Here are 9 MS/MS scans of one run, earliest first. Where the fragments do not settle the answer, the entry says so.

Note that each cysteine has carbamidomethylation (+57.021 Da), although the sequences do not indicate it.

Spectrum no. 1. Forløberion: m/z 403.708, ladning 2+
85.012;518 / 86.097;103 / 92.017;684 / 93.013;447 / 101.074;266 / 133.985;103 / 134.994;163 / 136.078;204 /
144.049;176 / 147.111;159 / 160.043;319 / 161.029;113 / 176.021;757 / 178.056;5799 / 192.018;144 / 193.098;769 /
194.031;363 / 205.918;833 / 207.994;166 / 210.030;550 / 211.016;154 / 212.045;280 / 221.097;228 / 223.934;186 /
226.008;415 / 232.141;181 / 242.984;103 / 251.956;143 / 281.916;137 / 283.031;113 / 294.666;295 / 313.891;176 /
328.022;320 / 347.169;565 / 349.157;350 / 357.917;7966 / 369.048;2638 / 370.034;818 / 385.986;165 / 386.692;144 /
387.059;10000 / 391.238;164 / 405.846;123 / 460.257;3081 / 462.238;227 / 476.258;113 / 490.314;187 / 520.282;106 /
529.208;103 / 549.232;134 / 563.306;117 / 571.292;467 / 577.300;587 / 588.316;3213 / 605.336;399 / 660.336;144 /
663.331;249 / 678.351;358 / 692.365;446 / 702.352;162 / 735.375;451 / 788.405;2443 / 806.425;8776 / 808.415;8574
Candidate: AGTGMELK
Certainty: 80%
Fragment assignments:
85.012;518 = none / 86.097;103 = imm(L/I) / 92.017;684 = none / 93.013;447 = none / 101.074;266 = none / 133.985;103 = none / 134.994;163 = none / 136.078;204 = none /
144.049;176 = none / 147.111;159 = y1 / 160.043;319 = none / 161.029;113 = none / 176.021;757 = none / 178.056;5799 = none / 192.018;144 = none / 193.098;769 = none /
194.031;363 = none / 205.918;833 = none / 207.994;166 = none / 210.030;550 = none / 211.016;154 = none / 212.045;280 = none / 221.097;228 = none / 223.934;186 = none /
226.008;415 = none / 232.141;181 = none / 242.984;103 = none / 251.956;143 = none / 281.916;137 = none / 283.031;113 = none / 294.666;295 = none / 313.891;176 = none /
328.022;320 = none / 347.169;565 = none / 349.157;350 = none / 357.917;7966 = none / 369.048;2638 = none / 370.034;818 = none / 385.986;165 = none / 386.692;144 = none /
387.059;10000 = none / 391.238;164 = none / 405.846;123 = none / 460.257;3081 = none / 462.238;227 = none / 476.258;113 = none / 490.314;187 = none / 520.282;106 = y4 /
529.208;103 = b6-18 / 549.232;134 = none / 563.306;117 = none / 571.292;467 = none / 577.300;587 = y5 / 588.316;3213 = none / 605.336;399 = none / 660.336;144 = y6-18 /
663.331;249 = none / 678.351;358 = y6 / 692.365;446 = none / 702.352;162 = none / 735.375;451 = y7 / 788.405;2443 = none / 806.425;8776 = none / 808.415;8574 = none

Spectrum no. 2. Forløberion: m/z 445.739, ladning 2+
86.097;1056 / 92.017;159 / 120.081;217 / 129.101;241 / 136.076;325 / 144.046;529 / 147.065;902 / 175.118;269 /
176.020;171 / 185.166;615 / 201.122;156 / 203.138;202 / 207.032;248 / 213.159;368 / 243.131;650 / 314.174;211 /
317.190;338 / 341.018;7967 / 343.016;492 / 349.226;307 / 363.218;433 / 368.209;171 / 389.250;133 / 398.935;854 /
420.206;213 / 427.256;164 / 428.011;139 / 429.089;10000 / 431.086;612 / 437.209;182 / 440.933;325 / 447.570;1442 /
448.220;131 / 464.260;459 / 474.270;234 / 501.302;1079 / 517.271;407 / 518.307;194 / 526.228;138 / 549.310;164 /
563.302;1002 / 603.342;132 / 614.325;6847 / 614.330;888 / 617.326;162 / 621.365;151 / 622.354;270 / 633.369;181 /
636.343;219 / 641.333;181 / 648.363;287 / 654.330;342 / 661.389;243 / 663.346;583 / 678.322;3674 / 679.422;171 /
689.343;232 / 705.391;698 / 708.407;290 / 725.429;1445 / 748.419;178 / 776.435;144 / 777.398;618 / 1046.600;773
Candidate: IVDMAVSR
Certainty: 25%
Not ruled out: IVDALM(+15.99)GR (20%)
Fragment assignments for the leading candidate:
86.097;1056 = imm(L/I) / 92.017;159 = none / 120.081;217 = none / 129.101;241 = none / 136.076;325 = none / 144.046;529 = none / 147.065;902 = none / 175.118;269 = y1 /
176.020;171 = none / 185.166;615 = a2 / 201.122;156 = none / 203.138;202 = none / 207.032;248 = none / 213.159;368 = b2 / 243.131;650 = none / 314.174;211 = none /
317.190;338 = none / 341.018;7967 = none / 343.016;492 = none / 349.226;307 = none / 363.218;433 = none / 368.209;171 = none / 389.250;133 = none / 398.935;854 = none /
420.206;213 = none / 427.256;164 = none / 428.011;139 = none / 429.089;10000 = none / 431.086;612 = none / 437.209;182 = none / 440.933;325 = none / 447.570;1442 = none /
448.220;131 = none / 464.260;459 = none / 474.270;234 = none / 501.302;1079 = none / 517.271;407 = none / 518.307;194 = none / 526.228;138 = none / 549.310;164 = none /
563.302;1002 = y5 / 603.342;132 = none / 614.325;6847 = none / 614.330;888 = none / 617.326;162 = none / 621.365;151 = none / 622.354;270 = none / 633.369;181 = none /
636.343;219 = none / 641.333;181 = none / 648.363;287 = none / 654.330;342 = none / 661.389;243 = none / 663.346;583 = none / 678.322;3674 = y6 / 679.422;171 = none /
689.343;232 = none / 705.391;698 = none / 708.407;290 = none / 725.429;1445 = none / 748.419;178 = none / 776.435;144 = none / 777.398;618 = y7 / 1046.600;773 = none

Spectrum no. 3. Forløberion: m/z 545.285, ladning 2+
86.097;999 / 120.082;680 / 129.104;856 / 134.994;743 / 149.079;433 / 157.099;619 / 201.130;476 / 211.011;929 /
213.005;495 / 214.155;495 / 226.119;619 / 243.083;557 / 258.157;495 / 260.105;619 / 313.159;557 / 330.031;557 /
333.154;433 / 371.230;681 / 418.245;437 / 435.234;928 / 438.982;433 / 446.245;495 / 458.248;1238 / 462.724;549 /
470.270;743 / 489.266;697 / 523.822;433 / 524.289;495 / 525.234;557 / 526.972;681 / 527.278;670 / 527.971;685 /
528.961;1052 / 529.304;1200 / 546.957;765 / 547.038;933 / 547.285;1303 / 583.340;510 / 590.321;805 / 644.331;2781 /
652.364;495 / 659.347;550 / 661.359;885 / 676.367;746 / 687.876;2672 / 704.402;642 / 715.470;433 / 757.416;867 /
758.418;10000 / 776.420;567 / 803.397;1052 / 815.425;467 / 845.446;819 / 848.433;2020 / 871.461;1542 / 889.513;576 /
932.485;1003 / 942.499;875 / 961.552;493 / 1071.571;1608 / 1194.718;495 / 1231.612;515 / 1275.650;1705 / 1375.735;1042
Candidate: FANLDASPVR
Certainty: 90%
Chemical formula: C48H76N14O15
Calculated monoisotopic mass: 1088.5615 Da
Backbone bonds with an ion: 5 of 9
Fragment assignments:
86.097;999 = imm(L/I) / 120.082;680 = imm(F) / 129.104;856 = none / 134.994;743 = none / 149.079;433 = none / 157.099;619 = none / 201.130;476 = none / 211.011;929 = none /
213.005;495 = none / 214.155;495 = none / 226.119;619 = none / 243.083;557 = none / 258.157;495 = none / 260.105;619 = none / 313.159;557 = none / 330.031;557 = none /
333.154;433 = b3 / 371.230;681 = none / 418.245;437 = a4 / 435.234;928 = none / 438.982;433 = none / 446.245;495 = b4 / 458.248;1238 = none / 462.724;549 = none /
470.270;743 = none / 489.266;697 = none / 523.822;433 = none / 524.289;495 = none / 525.234;557 = none / 526.972;681 = none / 527.278;670 = none / 527.971;685 = none /
528.961;1052 = none / 529.304;1200 = y5 / 546.957;765 = none / 547.038;933 = none / 547.285;1303 = none / 583.340;510 = none / 590.321;805 = none / 644.331;2781 = y6 /
652.364;495 = none / 659.347;550 = none / 661.359;885 = none / 676.367;746 = none / 687.876;2672 = none / 704.402;642 = none / 715.470;433 = none / 757.416;867 = y7 /
758.418;10000 = none / 776.420;567 = none / 803.397;1052 = none / 815.425;467 = none / 845.446;819 = none / 848.433;2020 = none / 871.461;1542 = y8 / 889.513;576 = none /
932.485;1003 = none / 942.499;875 = y9 / 961.552;493 = none / 1071.571;1608 = none / 1194.718;495 = none / 1231.612;515 = none / 1275.650;1705 = none / 1375.735;1042 = none

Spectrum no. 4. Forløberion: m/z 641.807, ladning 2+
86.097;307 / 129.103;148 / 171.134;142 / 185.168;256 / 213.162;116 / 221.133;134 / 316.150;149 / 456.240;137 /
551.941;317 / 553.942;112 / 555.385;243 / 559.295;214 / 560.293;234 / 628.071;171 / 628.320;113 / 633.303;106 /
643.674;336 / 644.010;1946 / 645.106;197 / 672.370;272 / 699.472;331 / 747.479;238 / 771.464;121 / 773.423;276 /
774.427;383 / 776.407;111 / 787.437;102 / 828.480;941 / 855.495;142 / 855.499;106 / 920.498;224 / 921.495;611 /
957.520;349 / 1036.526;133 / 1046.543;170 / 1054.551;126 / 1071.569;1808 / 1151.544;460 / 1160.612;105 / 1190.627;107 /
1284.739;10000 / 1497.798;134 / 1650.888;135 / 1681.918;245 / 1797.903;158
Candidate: no peptide assigned

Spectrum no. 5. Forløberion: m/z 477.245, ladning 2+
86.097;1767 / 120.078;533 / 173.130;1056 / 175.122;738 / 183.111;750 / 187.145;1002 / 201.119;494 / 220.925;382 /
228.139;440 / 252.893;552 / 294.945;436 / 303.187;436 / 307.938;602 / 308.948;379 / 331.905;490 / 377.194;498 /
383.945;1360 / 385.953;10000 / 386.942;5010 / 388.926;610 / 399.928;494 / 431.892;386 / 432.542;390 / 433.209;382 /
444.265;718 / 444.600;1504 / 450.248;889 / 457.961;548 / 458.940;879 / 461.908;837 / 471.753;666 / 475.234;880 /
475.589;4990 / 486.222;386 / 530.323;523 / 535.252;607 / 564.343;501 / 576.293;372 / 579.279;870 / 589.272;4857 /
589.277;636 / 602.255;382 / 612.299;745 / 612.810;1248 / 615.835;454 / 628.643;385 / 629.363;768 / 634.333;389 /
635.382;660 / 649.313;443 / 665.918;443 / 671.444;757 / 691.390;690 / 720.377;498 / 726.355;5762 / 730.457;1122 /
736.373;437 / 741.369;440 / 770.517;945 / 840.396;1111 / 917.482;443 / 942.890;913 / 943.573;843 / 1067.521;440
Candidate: LNFEFQR
Certainty: 65%
Fragment assignments:
86.097;1767 = imm(L/I) / 120.078;533 = imm(F) / 173.130;1056 = none / 175.122;738 = y1 / 183.111;750 = none / 187.145;1002 = none / 201.119;494 = none / 220.925;382 = none /
228.139;440 = b2 / 252.893;552 = none / 294.945;436 = none / 303.187;436 = none / 307.938;602 = none / 308.948;379 = none / 331.905;490 = none / 377.194;498 = none /
383.945;1360 = none / 385.953;10000 = none / 386.942;5010 = none / 388.926;610 = none / 399.928;494 = none / 431.892;386 = none / 432.542;390 = none / 433.209;382 = none /
444.265;718 = none / 444.600;1504 = none / 450.248;889 = y3 / 457.961;548 = none / 458.940;879 = none / 461.908;837 = none / 471.753;666 = none / 475.234;880 = none /
475.589;4990 = none / 486.222;386 = none / 530.323;523 = none / 535.252;607 = none / 564.343;501 = none / 576.293;372 = none / 579.279;870 = y4 / 589.272;4857 = none /
589.277;636 = none / 602.255;382 = none / 612.299;745 = none / 612.810;1248 = none / 615.835;454 = none / 628.643;385 = none / 629.363;768 = none / 634.333;389 = none /
635.382;660 = none / 649.313;443 = none / 665.918;443 = none / 671.444;757 = none / 691.390;690 = none / 720.377;498 = none / 726.355;5762 = y5 / 730.457;1122 = none /
736.373;437 = none / 741.369;440 = none / 770.517;945 = none / 840.396;1111 = y6 / 917.482;443 = none / 942.890;913 = none / 943.573;843 = none / 1067.521;440 = none

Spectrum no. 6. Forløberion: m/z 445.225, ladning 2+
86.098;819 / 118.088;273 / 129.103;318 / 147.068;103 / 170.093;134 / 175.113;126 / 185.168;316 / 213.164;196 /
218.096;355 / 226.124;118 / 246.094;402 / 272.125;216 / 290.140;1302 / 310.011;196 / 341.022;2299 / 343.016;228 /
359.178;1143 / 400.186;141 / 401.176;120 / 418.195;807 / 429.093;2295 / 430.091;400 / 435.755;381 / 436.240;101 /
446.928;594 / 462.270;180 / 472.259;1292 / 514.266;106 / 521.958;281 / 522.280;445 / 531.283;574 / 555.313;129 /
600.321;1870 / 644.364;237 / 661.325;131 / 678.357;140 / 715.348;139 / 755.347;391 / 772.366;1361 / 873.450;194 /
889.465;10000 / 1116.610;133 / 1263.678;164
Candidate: no reliable match

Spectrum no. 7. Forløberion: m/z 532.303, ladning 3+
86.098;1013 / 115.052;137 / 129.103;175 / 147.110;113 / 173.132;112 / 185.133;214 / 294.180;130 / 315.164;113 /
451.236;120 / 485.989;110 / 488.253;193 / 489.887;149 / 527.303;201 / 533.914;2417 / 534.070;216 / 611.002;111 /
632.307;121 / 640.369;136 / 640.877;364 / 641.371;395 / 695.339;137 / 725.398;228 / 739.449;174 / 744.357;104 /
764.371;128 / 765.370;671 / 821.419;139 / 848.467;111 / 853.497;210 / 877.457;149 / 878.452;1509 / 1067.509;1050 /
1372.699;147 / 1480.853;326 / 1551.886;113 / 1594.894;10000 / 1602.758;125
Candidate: NTVVSPYSLVQIFK
Certainty: 35%
Not ruled out: VAIERADTALTLHGK (20%)
Fragment assignments for the leading candidate:
86.098;1013 = imm(L/I) / 115.052;137 = none / 129.103;175 = y1-18 / 147.110;113 = y1 / 173.132;112 = none / 185.133;214 = none / 294.180;130 = y2 / 315.164;113 = b3 /
451.236;120 = none / 485.989;110 = none / 488.253;193 = none / 489.887;149 = none / 527.303;201 = none / 533.914;2417 = none / 534.070;216 = none / 611.002;111 = none /
632.307;121 = none / 640.369;136 = none / 640.877;364 = y11(2+) / 641.371;395 = none / 695.339;137 = none / 725.398;228 = none / 739.449;174 = none / 744.357;104 = b7-17 /
764.371;128 = none / 765.370;671 = none / 821.419;139 = none / 848.467;111 = none / 853.497;210 = none / 877.457;149 = none / 878.452;1509 = none / 1067.509;1050 = none /
1372.699;147 = none / 1480.853;326 = y13 / 1551.886;113 = none / 1594.894;10000 = none / 1602.758;125 = none

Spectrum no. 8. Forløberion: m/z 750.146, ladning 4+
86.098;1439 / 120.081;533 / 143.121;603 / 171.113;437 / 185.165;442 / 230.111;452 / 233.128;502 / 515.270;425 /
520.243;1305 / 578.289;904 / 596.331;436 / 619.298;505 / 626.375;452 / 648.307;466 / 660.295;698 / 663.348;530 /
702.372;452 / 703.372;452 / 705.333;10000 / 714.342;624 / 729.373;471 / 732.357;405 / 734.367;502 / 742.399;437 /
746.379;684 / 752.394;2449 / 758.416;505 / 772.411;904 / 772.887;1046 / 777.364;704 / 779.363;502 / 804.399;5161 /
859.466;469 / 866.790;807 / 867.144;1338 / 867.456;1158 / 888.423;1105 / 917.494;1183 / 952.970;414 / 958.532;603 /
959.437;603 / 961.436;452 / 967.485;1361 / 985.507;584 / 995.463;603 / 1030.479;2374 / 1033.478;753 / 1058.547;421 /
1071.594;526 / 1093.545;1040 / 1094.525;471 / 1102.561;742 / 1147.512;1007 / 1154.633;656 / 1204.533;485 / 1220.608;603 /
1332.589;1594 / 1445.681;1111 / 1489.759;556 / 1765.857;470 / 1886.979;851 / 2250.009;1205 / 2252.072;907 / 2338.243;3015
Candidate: no reliable match

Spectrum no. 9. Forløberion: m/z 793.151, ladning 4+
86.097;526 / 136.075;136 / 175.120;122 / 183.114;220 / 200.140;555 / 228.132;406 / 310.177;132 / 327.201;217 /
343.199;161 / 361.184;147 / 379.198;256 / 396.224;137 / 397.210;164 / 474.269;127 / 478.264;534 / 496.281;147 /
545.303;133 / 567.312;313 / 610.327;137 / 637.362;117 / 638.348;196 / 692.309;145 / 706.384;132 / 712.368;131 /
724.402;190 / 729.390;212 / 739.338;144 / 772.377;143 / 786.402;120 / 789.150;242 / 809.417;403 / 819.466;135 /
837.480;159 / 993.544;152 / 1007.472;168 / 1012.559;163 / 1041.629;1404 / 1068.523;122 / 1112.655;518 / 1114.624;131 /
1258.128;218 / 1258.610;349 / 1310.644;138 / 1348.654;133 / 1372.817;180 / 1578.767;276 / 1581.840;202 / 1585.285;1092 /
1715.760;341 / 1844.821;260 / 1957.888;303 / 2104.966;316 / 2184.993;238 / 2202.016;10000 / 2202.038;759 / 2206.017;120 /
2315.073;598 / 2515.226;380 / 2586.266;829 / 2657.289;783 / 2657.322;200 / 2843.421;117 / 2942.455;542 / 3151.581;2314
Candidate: QVVSVAASLIPFLEHDDANRALMGSNMQR
Certainty: 99%
Chemical formula: C135H221N41O43S2
Calculated monoisotopic mass: 3168.5808 Da
Backbone bonds with an ion: 15 of 28
Fragment assignments:
86.097;526 = imm(L/I) / 136.075;136 = none / 175.120;122 = y1 / 183.114;220 = none / 200.140;555 = a2 / 228.132;406 = b2 / 310.177;132 = b3-17 / 327.201;217 = b3 /
343.199;161 = internal-AASL / 361.184;147 = none / 379.198;256 = none / 396.224;137 = b4-18 / 397.210;164 = b4-17 / 474.269;127 = none / 478.264;534 = none / 496.281;147 = b5-17 /
545.303;133 = none / 567.312;313 = b6-17 / 610.327;137 = none / 637.362;117 = b7-18 / 638.348;196 = b7-17 / 692.309;145 = y6 / 706.384;132 = none / 712.368;131 = none /
724.402;190 = b8-18 / 729.390;212 = none / 739.338;144 = internal-PFLEHD / 772.377;143 = y20(3+) / 786.402;120 = none / 789.150;242 = none / 809.417;403 = none / 819.466;135 = none /
837.480;159 = b9-18 / 993.544;152 = none / 1007.472;168 = y9 / 1012.559;163 = none / 1041.629;1404 = none / 1068.523;122 = none / 1112.655;518 = none / 1114.624;131 = none /
1258.128;218 = y22(2+) / 1258.610;349 = none / 1310.644;138 = none / 1348.654;133 = y12 / 1372.817;180 = none / 1578.767;276 = none / 1581.840;202 = none / 1585.285;1092 = none /
1715.760;341 = y15 / 1844.821;260 = y16 / 1957.888;303 = y17 / 2104.966;316 = y18 / 2184.993;238 = y19-17 / 2202.016;10000 = y19 / 2202.038;759 = none / 2206.017;120 = none /
2315.073;598 = y20 / 2515.226;380 = y22 / 2586.266;829 = y23 / 2657.289;783 = y24 / 2657.322;200 = none / 2843.421;117 = y26 / 2942.455;542 = y27 / 3151.581;2314 = none

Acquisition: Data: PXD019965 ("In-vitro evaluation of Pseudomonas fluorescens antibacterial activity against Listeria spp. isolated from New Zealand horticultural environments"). The origin of the sample is Pseudomonas fluorescens. Sample details: material: cells; medium: BHI broth; time: 24 h growth; extract: whole-cell lysate, tryptic digest. Enzymatic digestion was performed using trypsin. The instrument used was TripleTOF 6600.